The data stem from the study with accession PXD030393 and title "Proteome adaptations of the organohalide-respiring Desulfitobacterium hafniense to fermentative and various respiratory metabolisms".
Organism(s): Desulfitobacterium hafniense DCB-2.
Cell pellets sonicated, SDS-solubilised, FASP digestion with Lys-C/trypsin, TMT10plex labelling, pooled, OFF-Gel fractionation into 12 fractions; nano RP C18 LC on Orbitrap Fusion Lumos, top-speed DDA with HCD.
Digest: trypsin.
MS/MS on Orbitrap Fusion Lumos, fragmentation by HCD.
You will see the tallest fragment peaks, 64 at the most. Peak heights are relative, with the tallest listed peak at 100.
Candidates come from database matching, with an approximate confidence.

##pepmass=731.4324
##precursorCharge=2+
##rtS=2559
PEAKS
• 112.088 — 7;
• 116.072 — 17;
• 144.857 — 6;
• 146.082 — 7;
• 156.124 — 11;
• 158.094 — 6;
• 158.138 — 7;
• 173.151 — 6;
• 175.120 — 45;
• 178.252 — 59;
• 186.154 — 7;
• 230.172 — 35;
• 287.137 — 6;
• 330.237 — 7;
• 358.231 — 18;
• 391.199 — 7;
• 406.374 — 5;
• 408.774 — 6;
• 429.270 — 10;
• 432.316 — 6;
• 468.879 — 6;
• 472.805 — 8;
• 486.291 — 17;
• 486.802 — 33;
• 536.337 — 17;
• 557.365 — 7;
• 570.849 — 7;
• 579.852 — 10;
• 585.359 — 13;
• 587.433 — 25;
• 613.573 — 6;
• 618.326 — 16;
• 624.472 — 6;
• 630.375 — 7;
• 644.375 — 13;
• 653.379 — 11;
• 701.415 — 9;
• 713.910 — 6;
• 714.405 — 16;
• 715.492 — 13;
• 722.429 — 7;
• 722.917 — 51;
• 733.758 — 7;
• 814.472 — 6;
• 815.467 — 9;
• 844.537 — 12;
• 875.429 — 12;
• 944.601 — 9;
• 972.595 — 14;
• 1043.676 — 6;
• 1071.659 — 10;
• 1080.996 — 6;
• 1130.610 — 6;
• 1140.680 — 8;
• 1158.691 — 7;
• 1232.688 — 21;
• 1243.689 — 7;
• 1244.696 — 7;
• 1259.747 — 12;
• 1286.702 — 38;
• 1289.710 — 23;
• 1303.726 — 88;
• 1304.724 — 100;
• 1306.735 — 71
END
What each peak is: {"175.120": "y1", "391.199": "y3", "618.326": "y5", "875.429": "y7", "587.433": "b1", "715.492": "b2", "844.537": "b3", "972.595": "b4", "486.802": "b4²⁺", "1071.659": "b5", "536.337": "b5²⁺", "1158.691": "b6", "579.852": "b6²⁺", "644.375": "b7²⁺", "158.094": "y1-NH3", "287.137": "y2-NH3", "1140.680": "b6-H2O", "570.849": "b6-H2O²⁺", "944.601": "a4", "1043.676": "a5", "722.429": "precursor-H2O²⁺", "722.917": "precursor-NH3²⁺", "112.088": "imm R-NH3", "230.172": "tag ion"}
Best match: [+229.1629]-K[+229.1629]QEQVSER
Match probability: 99%
Monoisotopic mass: 1460.8353 Da
Explained intensity: 35%
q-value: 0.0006
Protein's organism: Desulfitobacterium hafniense
Observed mass: 1460.850 Da
Residues the ladder does not order: none